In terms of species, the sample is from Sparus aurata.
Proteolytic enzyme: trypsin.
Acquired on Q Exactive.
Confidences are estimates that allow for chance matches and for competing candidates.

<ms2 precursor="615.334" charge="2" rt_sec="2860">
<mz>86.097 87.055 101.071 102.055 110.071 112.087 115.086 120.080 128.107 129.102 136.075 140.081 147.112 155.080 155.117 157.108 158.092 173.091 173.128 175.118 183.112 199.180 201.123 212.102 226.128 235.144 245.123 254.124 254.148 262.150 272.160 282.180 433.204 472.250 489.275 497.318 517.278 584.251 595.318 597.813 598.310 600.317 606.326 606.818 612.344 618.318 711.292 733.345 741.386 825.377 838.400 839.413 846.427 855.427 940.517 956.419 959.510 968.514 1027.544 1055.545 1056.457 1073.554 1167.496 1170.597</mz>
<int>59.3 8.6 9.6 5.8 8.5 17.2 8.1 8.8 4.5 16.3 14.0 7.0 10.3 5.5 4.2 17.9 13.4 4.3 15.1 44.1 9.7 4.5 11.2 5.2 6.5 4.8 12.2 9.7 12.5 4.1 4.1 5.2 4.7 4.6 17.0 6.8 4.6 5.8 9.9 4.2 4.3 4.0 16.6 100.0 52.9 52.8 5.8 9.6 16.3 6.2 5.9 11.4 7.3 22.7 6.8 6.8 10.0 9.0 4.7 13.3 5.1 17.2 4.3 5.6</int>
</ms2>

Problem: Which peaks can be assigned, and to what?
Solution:
175.118: y1 +R
262.150: y2 +S
489.275: y4 +NL
618.318: y5 +E
733.345: y6 +D
846.427: y7 +L
959.510: y8 +L
1073.554: y9 +N
497.318: b4
612.344: b5 +D
741.386: b6 +E
855.427: b7 +N
968.514: b8 +L
1055.545: b9 +S
157.108: y1-H2O
158.092: y1-NH3
245.123: y2-NH3
472.250: y4-NH3
254.124: b2-NH3
595.318: b5-NH3
838.400: b7-NH3
940.517: a8
1027.544: a9
606.326: parent-H2O^2+
606.818: parent-NH3^2+
173.128: LS-CO internal
183.112: LS-H2O internal
201.123: LS internal
86.097: imm. L/I
87.055: imm. N
102.055: imm. E
112.087: imm. R-NH3

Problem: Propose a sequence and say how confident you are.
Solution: RNLLDENLSR - confident, 99%

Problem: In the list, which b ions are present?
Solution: b4, b5, b6, b7, b8 and b9.

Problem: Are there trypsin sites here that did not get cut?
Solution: 1 missed: after R1.

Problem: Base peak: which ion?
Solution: m/z 606.818: parent-NH3^2+, the whole peptide after loss of ammonia.

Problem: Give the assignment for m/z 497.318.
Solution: Ion b4 is the peak at m/z 497.318: the first 4 residues (RNLL), charge 1+.